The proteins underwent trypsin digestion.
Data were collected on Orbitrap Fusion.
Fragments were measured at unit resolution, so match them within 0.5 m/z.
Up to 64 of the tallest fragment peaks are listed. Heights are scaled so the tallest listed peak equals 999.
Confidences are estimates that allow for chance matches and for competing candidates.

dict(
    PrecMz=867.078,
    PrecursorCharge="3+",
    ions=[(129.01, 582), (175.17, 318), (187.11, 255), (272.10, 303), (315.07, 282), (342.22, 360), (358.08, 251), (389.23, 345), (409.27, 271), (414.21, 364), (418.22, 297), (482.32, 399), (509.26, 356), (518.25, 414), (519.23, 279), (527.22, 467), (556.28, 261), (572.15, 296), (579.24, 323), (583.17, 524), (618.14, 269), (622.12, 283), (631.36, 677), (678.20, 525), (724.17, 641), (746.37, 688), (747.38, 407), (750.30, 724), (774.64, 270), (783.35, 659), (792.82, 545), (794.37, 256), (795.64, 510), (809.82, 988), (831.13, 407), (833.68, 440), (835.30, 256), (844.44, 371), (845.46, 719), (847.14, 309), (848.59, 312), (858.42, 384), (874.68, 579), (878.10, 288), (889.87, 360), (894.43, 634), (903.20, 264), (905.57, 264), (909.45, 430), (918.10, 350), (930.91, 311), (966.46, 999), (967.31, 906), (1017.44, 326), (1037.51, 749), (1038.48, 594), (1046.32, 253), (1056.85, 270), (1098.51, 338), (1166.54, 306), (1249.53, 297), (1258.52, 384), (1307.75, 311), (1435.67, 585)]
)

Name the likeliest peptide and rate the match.
GAGEVLLTSM[+15.9949]DADGTQAGYDLELTR
Confidence: 0.99

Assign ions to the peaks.
y_1 +R 175.17, y_3 +LT 389.23, y_4 +E 518.25, y_5 +L 631.36, y_6 +D 746.37, y_7 +Y 909.45, y_8 +G 966.46, y_9 +A 1037.51, b_2 +GA 129.01, b_4 +GE 315.07, b_5 +V 414.21, b_6 +L 527.22, y_11-17 1249.53, b_6-18 509.26, b_12-18(2+) 572.15, y_6 isotope 747.38, y_9 isotope 1038.48

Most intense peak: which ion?
At m/z 966.46: y_8, corresponding to the last 8 residues (GYDLELTR), charge 1+.